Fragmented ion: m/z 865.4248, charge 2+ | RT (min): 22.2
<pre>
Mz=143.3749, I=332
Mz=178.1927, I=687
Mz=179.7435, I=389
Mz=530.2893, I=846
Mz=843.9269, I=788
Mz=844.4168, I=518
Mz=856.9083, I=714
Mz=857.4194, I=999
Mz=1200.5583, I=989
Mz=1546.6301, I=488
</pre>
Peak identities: nothing assigned
First choice: unidentified

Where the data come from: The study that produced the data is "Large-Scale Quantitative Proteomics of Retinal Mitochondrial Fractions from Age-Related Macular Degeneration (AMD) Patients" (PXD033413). The sample analysed here came from Homo sapiens. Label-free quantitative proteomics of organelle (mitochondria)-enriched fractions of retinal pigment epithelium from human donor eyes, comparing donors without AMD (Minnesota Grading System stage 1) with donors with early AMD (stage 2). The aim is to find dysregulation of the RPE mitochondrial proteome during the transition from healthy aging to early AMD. Recorded for this sample: material: retinal pigment epithelium, organelle-enriched fraction; clinical group: early AMD (Minnesota Grading System stage 2). The proteins had been digested by trypsin. Instrument for these spectra: Orbitrap Fusion Lumos.